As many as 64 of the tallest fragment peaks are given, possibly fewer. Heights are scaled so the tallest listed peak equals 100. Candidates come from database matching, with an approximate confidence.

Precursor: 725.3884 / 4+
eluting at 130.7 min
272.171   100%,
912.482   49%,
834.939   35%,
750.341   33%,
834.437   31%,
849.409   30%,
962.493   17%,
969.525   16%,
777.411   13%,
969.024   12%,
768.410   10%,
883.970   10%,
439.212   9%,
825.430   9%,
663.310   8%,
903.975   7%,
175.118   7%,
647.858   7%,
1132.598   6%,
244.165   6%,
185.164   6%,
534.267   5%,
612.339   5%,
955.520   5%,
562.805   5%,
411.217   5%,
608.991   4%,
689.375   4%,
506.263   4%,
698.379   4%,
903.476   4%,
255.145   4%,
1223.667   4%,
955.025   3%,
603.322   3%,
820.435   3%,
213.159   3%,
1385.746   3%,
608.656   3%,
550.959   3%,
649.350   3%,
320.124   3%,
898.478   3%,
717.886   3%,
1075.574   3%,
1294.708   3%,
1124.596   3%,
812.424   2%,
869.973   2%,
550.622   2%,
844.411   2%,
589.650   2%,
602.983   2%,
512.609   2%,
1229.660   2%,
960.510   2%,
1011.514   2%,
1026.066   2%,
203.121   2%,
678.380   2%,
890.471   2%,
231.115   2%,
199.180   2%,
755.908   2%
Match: MVAHPLQPHLVATGTNVGIIVSEFDPR
Confidence: 99%
Runners-up: nothing close
Elemental formula: C130H208N36O37S
Theoretical neutral mass: 2897.5222 Da
Error: +0.8 ppm
Matched intensity: 89%
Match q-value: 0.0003
Measured neutral mass: 2897.524 Da
Peak assignments:
mz,ion
175.118,y1
272.171,y2
534.267,y4
663.310,y5
750.341,y6
849.409,y7
962.493,y8
1075.574,y9
1132.598,y10
231.115,b2
439.212,b4
649.350,b6
777.411,b7
1011.514,b9
506.263,b9^2+
1124.596,b10
562.805,b10^2+
1223.667,b11
612.339,b11^2+
1294.708,b12
647.858,b12^2+
698.379,b13^2+
834.437,b16^2+
883.970,b17^2+
589.650,b17^3+
912.482,b18^2+
608.656,b18^3+
969.024,b19^2+
255.145,y2-17
689.375,b13-18^2+
717.886,b14-18^2+
768.410,b15-18^2+
825.430,b16-18^2+
903.476,b18-18^2+
903.975,b18-17^2+
960.510,b19-17^2+
203.121,a2
411.217,a4
185.164,int LV-28
213.159,int LV
608.991,b18^3+ iso1
834.939,b16^2+ iso1
969.525,b19^2+ iso1

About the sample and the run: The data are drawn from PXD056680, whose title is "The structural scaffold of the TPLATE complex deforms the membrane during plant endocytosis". Sample origin: Arabidopsis thaliana. Enzymatic digestion was performed using trypsin.